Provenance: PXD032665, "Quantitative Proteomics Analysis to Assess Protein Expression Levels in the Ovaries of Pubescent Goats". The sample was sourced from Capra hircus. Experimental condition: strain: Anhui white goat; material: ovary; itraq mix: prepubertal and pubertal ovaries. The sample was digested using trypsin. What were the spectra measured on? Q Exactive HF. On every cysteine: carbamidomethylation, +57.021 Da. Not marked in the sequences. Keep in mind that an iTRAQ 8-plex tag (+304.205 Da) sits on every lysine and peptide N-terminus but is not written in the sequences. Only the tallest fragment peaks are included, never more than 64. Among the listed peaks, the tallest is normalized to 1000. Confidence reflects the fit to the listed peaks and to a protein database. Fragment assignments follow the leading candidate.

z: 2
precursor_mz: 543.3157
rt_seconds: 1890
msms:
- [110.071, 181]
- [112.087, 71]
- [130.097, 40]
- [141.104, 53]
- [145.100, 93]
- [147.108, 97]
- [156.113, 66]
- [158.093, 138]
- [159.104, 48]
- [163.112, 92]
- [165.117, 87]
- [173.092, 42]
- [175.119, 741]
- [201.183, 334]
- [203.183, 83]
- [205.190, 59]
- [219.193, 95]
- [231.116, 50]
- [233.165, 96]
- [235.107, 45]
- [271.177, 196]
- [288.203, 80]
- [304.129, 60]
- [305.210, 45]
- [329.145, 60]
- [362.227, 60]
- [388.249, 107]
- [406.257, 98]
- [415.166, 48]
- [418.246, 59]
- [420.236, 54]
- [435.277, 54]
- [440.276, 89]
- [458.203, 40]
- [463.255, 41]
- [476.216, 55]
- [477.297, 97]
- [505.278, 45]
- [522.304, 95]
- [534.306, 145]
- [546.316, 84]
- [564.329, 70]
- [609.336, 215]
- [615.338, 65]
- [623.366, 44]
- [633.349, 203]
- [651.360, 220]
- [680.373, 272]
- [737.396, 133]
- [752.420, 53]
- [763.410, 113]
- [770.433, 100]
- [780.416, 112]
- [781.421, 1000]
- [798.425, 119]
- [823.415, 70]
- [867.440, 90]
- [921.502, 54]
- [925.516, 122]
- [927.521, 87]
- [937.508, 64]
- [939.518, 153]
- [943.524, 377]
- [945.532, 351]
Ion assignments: 175.119 [y1 +R] | 288.203 [y2 +I] | 435.277 [y3 +F] | 522.304 [y4 +S] | 609.336 [y5 +S] | 680.373 [y6 +A] | 406.257 [b1 +T] | 477.297 [b2 +A] | 564.329 [b3 +S] | 651.360 [b4 +S] | 798.425 [b5 +F] | 158.093 [y1-NH3] | 271.177 [y2-NH3] | 418.246 [y3-NH3] | 505.278 [y4-NH3] | 546.316 [b3-H2O] | 633.349 [b4-H2O] | 780.416 [b5-H2O] | 623.366 [a4] | 770.433 [a5] | 534.306 [parent-H2O 2+] | 112.087 [imm R-NH3]
Rank 1: TASSFIR
Match probability: 99%
PTMs: only the fixed ones; Molecular formula: C41[13C]7H80N13[15N]O14; Calculated mass: 1084.6184 Da; Mass error: -1.4 ppm; Explained intensity: 40%; Cleavages seen: 6 of 6; Measured neutral mass: 1084.617 Da